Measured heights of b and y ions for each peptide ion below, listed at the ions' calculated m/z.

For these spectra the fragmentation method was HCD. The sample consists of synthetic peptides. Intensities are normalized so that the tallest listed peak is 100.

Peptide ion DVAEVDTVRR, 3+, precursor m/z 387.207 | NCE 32
175.119   85 (y1)
215.103   19 (b2)
215.648   2 (y3²⁺)
266.172   48 (y4²⁺)
286.140   3 (b3)
323.685   5 (y5²⁺)
373.219   35 (y6²⁺)
437.741   29 (y7²⁺)
473.259   100 (y8²⁺)
531.336   8 (y4)
646.363   8 (y5)
745.432   5 (y6)

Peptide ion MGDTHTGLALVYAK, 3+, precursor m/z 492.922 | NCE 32
147.113   57 (y1)
189.069   9 (b2)
218.150   60 (y2)
271.605   3 (b5²⁺)
304.096   2 (b3)
350.640   3 (b7²⁺)
381.213   88 (y3)
389.247   2 (y7²⁺)
407.182   4 (b8²⁺)
480.282   42 (y4)
536.811   34 (y10²⁺)
542.203   5 (b5)
587.335   34 (y11²⁺)
593.366   30 (y5)
643.250   2 (b6)
644.848   9 (y12²⁺)
673.359   100 (y13²⁺)
777.487   10 (y7)
813.356   9 (b8)
834.508   48 (y8)
884.393   19 (b9)
935.556   52 (y9)
997.477   6 (b10)
1072.615   6 (y10)
1096.546   3 (b11)

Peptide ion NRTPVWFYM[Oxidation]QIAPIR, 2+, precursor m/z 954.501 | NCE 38
175.119   100 (y1)
271.151   69 (b2)
372.199   29 (b3)
385.256   43 (y3)
451.238   10 (b7²⁺)
456.293   38 (y4)
568.320   22 (b5)
697.436   20 (y6)
754.399   30 (b6)
901.468   57 (b7)
1064.531   19 (b8)

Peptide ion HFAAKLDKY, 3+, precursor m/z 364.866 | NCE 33
182.081   22 (y1)
285.135   100 (b2)
310.176   35 (y2)
333.695   1 (y5²⁺)
334.698   5 (b6²⁺)
356.172   55 (b3)
369.213   2 (y6²⁺)
392.211   6 (b7²⁺)
404.732   2 (y7²⁺)
425.203   25 (y3)
427.209   38 (b4)
456.259   4 (b8²⁺)
478.266   1 (y8²⁺)
538.287   14 (y4)
555.304   6 (b5)
666.382   5 (y5)
668.388   2 (b6)
737.419   4 (y6)
783.415   3 (b7)
808.456   3 (y7)

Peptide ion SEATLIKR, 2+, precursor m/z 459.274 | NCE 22
175.119   14 (y1)
217.082   77 (b2)
288.119   25 (b3)
303.214   12 (y2)
315.719   11 (y5²⁺)
351.237   99 (y6²⁺)
389.167   13 (b4)
415.758   17 (y7²⁺)
416.298   25 (y3)
502.251   8 (b5)
529.382   30 (y4)
615.335   5 (b6)
630.430   48 (y5)
701.467   100 (y6)
830.509   2 (y7)

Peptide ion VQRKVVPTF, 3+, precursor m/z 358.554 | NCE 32
166.086   100 (y1)
228.134   5 (b2)
256.669   2 (b4²⁺)
267.134   5 (y2)
306.203   12 (b5²⁺)
355.737   31 (b6²⁺)
384.235   12 (b3)
404.264   4 (b7²⁺)
454.787   1 (b8²⁺)
512.330   19 (b4)
611.399   53 (b5)
710.467   23 (b6)

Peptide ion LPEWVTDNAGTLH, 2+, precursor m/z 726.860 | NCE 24
156.077   33 (y1)
211.144   16 (b2)
269.161   9 (y2)
340.187   22 (b3)
427.230   8 (y4)
498.267   15 (y5)
526.266   18 (b4)
557.270   7 (y10²⁺)
612.310   10 (y6)
625.334   18 (b5)
670.318   100 (y12²⁺)
726.382   13 (b6)
828.385   60 (y8)
927.453   34 (y9)
1113.532   32 (y10)
1242.575   24 (y11)
1297.642   11 (b12)

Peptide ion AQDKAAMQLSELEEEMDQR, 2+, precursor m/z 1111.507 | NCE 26
303.178   100 (y2)
514.262   25 (b5)
954.445   25 (y16²⁺)
957.482   25 (b9)
1265.531   50 (y10)
1378.615   25 (y11)

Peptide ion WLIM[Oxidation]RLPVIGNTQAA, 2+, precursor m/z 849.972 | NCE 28
161.092   9 (y2)
289.151   19 (y3)
300.171   28 (b2)
390.198   9 (y4)
513.302   12 (b8²⁺)
561.263   23 (y6)
569.844   15 (b9²⁺)
655.376   15 (b11²⁺)
674.347   39 (y7)
705.900   31 (b12²⁺)
716.391   25 (b5)
769.929   27 (b13²⁺)
805.448   51 (b14²⁺)
829.475   87 (b6)
870.468   43 (y9)
926.528   11 (b7)
1025.596   66 (b8)
1138.681   100 (b9)
1195.702   18 (b10)
1286.688   10 (y12)
1309.745   20 (b11)
1410.793   18 (b12)